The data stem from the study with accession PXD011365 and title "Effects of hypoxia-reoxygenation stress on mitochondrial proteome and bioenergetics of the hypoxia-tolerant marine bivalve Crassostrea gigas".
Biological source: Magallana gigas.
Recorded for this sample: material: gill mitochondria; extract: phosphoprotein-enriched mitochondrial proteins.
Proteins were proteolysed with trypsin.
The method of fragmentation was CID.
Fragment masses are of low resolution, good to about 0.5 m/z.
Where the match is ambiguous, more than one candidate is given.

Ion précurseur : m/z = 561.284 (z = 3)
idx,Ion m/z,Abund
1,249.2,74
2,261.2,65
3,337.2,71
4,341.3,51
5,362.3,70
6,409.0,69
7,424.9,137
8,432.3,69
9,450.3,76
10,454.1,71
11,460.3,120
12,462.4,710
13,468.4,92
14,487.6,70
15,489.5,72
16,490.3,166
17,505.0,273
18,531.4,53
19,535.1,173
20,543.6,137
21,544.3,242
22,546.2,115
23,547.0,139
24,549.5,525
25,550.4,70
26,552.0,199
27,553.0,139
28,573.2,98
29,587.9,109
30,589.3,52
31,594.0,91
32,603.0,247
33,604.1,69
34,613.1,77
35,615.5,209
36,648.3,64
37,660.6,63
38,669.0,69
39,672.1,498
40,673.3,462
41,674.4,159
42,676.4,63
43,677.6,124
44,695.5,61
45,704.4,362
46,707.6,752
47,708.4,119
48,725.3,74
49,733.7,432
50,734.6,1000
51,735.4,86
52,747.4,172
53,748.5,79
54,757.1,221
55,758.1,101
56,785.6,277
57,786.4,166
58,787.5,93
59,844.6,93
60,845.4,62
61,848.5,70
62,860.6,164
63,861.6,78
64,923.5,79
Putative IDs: {"ESNFLGSVTGSLQSQK": 0.99}
Modifications: none | Chemical formula: C71H116N20O27 | Explained intensity: 21% | Cleavages seen: 10 of 15 | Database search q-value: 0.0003 | Precursor neutral mass: 1680.830 Da | Order not shown by the fragments: E1-S2, S7-V8, G10-L12, Q15-K16
Marked peaks: 362.3 -> y3, 490.3 -> y4, 747.4 -> y7, 848.5 -> y8, 424.9 -> y8++, 546.2 -> y11++, 603.0 -> y12++, 676.4 -> y13++, 733.7 -> y14++, 648.3 -> b6, 468.4 -> b9++, 704.4 -> b14++, 594.0 -> y12-H2O++, 573.2 -> b5-H2O, 587.9 -> b12-H2O++, 748.5 -> y7 M+1